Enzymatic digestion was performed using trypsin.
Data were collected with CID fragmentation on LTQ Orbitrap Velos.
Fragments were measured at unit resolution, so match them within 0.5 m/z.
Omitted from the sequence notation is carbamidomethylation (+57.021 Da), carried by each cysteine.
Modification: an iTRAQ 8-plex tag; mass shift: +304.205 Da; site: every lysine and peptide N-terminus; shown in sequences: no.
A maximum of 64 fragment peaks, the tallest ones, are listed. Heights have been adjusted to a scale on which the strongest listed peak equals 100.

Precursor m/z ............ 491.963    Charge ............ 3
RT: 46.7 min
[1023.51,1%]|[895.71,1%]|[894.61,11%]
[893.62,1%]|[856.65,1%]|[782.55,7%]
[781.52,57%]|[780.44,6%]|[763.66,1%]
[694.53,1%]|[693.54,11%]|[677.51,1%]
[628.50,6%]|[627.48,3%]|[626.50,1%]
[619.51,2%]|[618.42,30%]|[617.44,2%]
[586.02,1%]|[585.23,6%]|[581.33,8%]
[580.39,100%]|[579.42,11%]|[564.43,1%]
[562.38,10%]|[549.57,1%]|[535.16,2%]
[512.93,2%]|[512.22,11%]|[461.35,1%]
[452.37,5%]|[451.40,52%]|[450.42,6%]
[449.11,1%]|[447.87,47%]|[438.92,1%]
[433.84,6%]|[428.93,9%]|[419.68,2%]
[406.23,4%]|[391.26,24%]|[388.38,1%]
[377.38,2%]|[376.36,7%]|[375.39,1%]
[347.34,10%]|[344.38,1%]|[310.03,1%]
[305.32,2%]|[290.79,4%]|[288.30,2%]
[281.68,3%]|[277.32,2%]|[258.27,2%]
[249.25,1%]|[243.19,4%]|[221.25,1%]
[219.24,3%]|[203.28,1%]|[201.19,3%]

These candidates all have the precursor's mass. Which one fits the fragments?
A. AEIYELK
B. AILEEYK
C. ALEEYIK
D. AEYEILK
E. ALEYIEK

E fits best.

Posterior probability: 0.99
Fragment assignments:
580.39  y_2
781.52  b_4
451.40  y_1
447.87  b_5++
618.42  b_3
391.26  b_4++
894.61  b_5
693.54  y_3
512.22  b_6++
347.34  y_3++
562.38  y_2-H2O
428.93  y_4++
581.33  y_2 iso1
376.36  b_1
782.55  b_4 iso1
452.37  y_1 iso1
290.79  y_2++
619.51  b_3 iso1
377.38  b_1 iso1
694.53  y_3 iso1
895.71  b_5 iso1